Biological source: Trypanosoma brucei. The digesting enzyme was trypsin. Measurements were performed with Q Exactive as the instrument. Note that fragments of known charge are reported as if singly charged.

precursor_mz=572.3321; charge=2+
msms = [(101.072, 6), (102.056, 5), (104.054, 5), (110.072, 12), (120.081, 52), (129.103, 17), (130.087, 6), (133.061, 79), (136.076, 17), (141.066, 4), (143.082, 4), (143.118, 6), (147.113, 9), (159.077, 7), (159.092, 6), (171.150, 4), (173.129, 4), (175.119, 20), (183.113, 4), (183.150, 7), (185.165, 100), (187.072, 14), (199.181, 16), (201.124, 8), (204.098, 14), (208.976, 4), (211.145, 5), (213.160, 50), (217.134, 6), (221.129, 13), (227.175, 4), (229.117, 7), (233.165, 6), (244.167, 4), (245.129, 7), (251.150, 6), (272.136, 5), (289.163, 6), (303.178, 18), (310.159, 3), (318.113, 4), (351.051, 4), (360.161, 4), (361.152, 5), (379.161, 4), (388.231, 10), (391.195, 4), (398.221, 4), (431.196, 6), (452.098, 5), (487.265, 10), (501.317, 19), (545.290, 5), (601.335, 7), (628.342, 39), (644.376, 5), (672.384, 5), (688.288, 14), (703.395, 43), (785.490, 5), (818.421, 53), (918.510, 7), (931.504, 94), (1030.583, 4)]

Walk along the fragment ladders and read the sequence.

A neutral mass of 1142.650 Da follows from the precursor at m/z 572.3321 with charge 2+.

y series, C-terminal residue first, counted from water plus a proton (19.018):
y1 175.119: +156.101 = R
y2 289.163: +114.044 = N
y3 388.231: +99.068 = V
y4 501.317: +113.086 = L/I
y6 703.395: +202.078 = a gap that could be A + M, or D + S, or T + T
y7 818.421: +115.026 = D
y8 931.504: +113.083 = L/I
y9 1030.583: +99.079 = V
Remainder from the last y ion to MH+: 113.07 = L/I

What the steps support is LVLD{202.078}LVNR; they leave the rest open. I and L are not distinguished.

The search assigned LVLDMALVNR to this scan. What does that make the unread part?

202.078 = MA (calculated 202.078)
Its calculated mass is 1142.648 Da, and the precursor gives 1142.650.

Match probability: 99%
Labelled peaks:
104.054 imm(M)
175.119 y1
185.165 a2
201.124 internal LD-CO
213.160 b2
229.117 internal LD
272.136 y2-NH3
289.163 y2
318.113 internal DMA
360.161 internal LDM
388.231 y3
431.196 internal LDMA
501.317 y4
703.395 y6
818.421 y7
931.504 y8
1030.583 y9